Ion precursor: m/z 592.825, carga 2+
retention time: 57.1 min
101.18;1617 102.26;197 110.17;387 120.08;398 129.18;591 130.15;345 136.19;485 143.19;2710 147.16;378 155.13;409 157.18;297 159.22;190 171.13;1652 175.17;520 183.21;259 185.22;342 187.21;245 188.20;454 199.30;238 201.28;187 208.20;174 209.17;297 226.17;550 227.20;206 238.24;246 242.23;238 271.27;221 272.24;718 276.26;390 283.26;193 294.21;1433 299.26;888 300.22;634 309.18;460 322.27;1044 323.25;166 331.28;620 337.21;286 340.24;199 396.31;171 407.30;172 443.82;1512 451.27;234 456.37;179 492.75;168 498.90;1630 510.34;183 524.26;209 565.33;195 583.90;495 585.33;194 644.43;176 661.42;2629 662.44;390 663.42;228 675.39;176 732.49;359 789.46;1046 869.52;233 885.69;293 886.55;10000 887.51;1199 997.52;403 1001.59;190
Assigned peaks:
| m/z | ion |
|---|---|
| 175.17 | y1 |
| 322.27 | y2 |
| 451.27 | y3 |
| 661.42 | y5 |
| 331.28 | y5 2+ |
| 732.49 | y6 |
| 789.46 | y7 |
| 886.55 | y8 |
| 443.82 | y8 2+ |
| 171.13 | b2 |
| 299.26 | b3 |
| 396.31 | b4 |
| 524.26 | b6 |
| 157.18 | y1-H2O |
| 869.52 | y8-NH3 |
| 997.52 | y9-NH3 |
| 498.90 | y9-H2O 2+ |
| 143.19 | a2 |
| 271.27 | a3 |
| 583.90 | precursor-H2O 2+ |
| 120.08 | imm. F |
| 662.44 | y5 iso1 |
| 887.51 | y8 iso1 |
Rank 1: GLQPGAPLEFR - 99%
Calculated monoisotopic mass: 1183.6350 Da | Explained intensity: 66% | Cleavages seen: 8 of 10 | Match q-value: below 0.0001 | Precursor neutral mass: 1183.635 Da | Order not shown by the fragments: G1-L2, P7-L8

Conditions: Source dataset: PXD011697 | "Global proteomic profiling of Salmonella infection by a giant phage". This sample is of Salmonella phage SPN3US origin. Recorded for this sample: material: cells; medium: M9CA medium with glucose. Digest: trypsin. Source instrument: Orbitrap Fusion Lumos. MS2 resolution: low (0.5 m/z tolerance).